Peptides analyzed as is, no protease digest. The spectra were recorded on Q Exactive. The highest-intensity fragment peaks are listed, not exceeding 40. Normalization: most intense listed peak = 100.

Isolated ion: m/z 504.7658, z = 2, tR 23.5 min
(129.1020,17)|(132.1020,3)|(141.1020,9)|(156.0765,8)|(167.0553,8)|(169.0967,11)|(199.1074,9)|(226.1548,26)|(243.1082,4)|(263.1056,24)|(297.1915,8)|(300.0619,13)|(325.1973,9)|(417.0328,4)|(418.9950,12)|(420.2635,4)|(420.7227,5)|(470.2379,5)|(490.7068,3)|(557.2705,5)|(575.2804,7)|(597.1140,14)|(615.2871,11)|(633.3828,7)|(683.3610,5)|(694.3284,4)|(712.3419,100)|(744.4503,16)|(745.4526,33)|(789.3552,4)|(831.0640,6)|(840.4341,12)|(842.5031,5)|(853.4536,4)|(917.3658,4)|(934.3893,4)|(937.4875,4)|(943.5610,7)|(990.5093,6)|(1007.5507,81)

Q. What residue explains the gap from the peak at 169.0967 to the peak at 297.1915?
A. Measured gap 128.0948 versus residue mass 128.0950: a match to lysine (K).

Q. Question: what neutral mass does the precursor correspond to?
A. (m/z − 1.00728) × 2 = 1007.517 Da.

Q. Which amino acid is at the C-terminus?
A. H (histidine).

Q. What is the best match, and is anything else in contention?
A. APKPPFQSH
Confidence: 99%

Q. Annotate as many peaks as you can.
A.
* 712.3419 = y6
* 840.4341 = y7
* 615.2871 = y5
* 169.0967 = b2
* 141.1020 = a2
* 297.1915 = b3
* 156.0765 = y1
* 420.7227 = y7^2
* 557.2705 = int PPFQS
* 470.2379 = int PPFQ
* 937.4875 = y8
* 694.3284 = y6-H2O
* 853.4536 = b8
* 243.1082 = y2

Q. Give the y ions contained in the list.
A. y1, y2, y5, y6, y7 and y8.

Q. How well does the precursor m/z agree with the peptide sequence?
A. Calculation gives m/z 504.7667, hence an error of -1.8 ppm.

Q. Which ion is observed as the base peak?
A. m/z 712.3419 is assigned as y6, that is, the last 6 residues (PPFQSH), charge 1+.